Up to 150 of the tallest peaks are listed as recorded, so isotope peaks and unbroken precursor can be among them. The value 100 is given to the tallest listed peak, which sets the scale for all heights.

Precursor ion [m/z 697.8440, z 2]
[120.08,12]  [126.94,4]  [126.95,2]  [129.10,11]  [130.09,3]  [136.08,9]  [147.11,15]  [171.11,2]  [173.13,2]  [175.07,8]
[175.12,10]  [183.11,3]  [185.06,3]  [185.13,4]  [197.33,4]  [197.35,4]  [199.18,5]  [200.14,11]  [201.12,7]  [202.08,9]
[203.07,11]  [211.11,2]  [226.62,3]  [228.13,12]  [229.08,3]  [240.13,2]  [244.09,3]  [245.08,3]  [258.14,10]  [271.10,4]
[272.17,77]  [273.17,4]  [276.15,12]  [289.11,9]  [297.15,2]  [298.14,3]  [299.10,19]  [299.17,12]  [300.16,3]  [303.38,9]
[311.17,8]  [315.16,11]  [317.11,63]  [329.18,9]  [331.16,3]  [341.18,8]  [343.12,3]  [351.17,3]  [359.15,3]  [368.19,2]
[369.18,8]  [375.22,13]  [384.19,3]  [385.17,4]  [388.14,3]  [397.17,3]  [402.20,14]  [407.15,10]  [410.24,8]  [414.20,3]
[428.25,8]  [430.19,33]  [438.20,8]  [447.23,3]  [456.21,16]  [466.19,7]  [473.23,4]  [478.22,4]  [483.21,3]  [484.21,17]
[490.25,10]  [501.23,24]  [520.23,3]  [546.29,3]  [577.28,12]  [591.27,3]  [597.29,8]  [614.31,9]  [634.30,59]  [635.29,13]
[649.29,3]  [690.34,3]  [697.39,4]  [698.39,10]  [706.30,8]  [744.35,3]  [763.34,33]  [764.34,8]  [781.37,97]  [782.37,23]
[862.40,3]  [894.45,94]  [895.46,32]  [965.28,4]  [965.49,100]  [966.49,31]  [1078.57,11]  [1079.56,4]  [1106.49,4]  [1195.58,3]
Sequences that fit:
#1 DSNLALFGSDVEK - 0.99
Calculated mass: 1393.6725 Da | Intensity explained: 69% | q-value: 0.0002 | Stretches of unproven order: D1-S2
Fragment ions: immonium F (120.08), y1-H2O (129.10), y1-NH3 (130.09), y1 (147.11), a2 (175.07), b2-H2O (185.06), int. LA (185.13), int. NL-CO (200.14), int. SN (202.08), b2 (203.07), int. NL (228.13), y2-H2O (258.14), y2 (276.15), a3 (289.11), int. SNL-H2O (297.15), b3-H2O (299.10), int. NLA (299.17), int. SNL (315.16), b3 (317.11), int. GSDV (359.15), y3 (375.22), a4 (402.20), int. FGSD (407.15), b4 (430.19), a5 (473.23), b5-H2O (483.21), b5-NH3 (484.21), y4 (490.25), b5 (501.23), y5 (577.28), b6-NH3 (597.29), b6 (614.31), y6 (634.30), b7-NH3 (744.35), y7 (781.37), y7 isotope (782.37), y8 (894.45), y8 isotope (895.46), y9 (965.49), y9 isotope (966.49), y10 (1078.57)

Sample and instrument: Taxonomy: Stylophora pistillata. Recorded for this sample: material: whole body tissue; treatment: seawater pCO2 ~940 ppm; time: 62 days; medium: seawater at 28 C; method: Q Exactive HF, label-free. Proteolysis: trypsin. The technique used to fragment the peptides was HCD.